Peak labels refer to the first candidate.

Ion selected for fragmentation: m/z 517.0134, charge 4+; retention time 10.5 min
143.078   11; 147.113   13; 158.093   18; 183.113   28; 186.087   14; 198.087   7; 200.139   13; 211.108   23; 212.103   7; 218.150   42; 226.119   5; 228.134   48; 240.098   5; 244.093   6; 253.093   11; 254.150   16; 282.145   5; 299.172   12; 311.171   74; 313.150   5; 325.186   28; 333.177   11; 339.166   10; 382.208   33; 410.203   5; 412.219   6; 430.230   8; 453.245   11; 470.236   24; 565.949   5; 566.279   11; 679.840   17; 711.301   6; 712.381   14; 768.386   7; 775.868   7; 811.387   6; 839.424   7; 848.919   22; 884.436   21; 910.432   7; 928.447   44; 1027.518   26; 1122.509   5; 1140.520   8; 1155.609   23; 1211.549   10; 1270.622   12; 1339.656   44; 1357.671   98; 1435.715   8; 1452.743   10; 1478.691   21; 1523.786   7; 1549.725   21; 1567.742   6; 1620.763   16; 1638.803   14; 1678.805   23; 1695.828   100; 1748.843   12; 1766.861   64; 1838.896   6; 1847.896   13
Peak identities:
ion	m/z
y1	147.113
y2	218.150
y3	333.177
y4	470.236
y6	712.381
y8	928.447
y9	1027.518
y10	1155.609
y12	1357.671
y15	1638.803
y16	1695.828
y16^3	565.949
y17	1766.861
b2	228.134
b3	299.172
b10	910.432
b18	1847.896
y12-H2O	1339.656
y13-H2O	1452.743
y14-H2O	1523.786
y15-NH3^2	811.387
y16-NH3	1678.805
y16-H2O^2	839.424
y17-H2O	1748.843
b2-NH3	211.108
b3-NH3	282.145
b5-NH3	410.203
a2	200.139
int(NA-CO)	158.093
int(NA)	186.087
int(EN)	244.093
int(HD)	253.093
int(GD[-18.0106]AI)	339.166
int(SDKV)	430.230
Candidates, best first:
1. LNAAGD[-18.0106]AISDKVSENKHDAK (55%)
2. LNAAGDAISD[-18.0106]KVSENKHDAK (25%)
3. LNAAGDAIS[-18.0106]DKVSENKHDAK (5%)
The doubt is over which residue is modified.

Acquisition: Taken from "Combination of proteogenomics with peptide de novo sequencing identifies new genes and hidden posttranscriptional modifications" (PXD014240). The sample material stems from Sordaria macrospora. Experimental condition: strain: R19027 (wild type); genotype: wild type; genome: PRJNA391581; material: mycelium; time: 7 days; medium: BMM liquid medium; method: trypsin digestion, pH 8. The enzyme used for digestion was trypsin.